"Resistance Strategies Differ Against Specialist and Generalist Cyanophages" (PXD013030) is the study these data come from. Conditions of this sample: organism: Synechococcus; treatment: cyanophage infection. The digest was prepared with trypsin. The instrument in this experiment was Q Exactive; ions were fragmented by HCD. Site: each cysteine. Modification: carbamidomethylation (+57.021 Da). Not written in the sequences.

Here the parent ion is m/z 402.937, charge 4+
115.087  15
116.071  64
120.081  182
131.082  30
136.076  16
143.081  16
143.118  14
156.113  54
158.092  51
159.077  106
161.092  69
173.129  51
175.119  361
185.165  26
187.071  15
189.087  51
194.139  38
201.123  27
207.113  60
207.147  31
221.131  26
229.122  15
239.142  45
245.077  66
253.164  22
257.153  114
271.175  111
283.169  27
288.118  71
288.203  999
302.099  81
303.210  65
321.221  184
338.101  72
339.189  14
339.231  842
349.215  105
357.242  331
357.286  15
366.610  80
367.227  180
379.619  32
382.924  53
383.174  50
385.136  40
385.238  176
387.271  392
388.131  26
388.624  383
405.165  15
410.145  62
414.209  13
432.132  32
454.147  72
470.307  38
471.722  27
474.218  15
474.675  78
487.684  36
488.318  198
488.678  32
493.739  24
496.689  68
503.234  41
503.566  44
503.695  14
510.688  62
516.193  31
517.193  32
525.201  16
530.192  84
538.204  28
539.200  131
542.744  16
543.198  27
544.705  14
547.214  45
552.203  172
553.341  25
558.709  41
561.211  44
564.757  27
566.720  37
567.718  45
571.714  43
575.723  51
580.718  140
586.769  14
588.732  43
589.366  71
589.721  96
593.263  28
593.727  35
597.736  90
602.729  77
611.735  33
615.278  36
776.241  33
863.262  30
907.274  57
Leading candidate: TSFTGEDMLTTVLR plus a calcium ion in place of two protons (+37.947 Da), site not determined (90%)
Neutral mass: 1607.719 Da
Ions assigned:
- y1+, 175.119
- y2+, 288.203
- y3+, 387.271
- y3++, 194.139
- y4+, 488.318
- y5+, 589.366
- y8++, 493.739
- y10++, 586.769
- b2+, 189.087
- b7+, 776.241
- b8+, 907.274
- y1-NH3+, 158.092
- y2-NH3+, 271.175
- y4-H2O+, 470.307
- a2+, 161.092
- int. TGE, 288.118
- immonium F, 120.081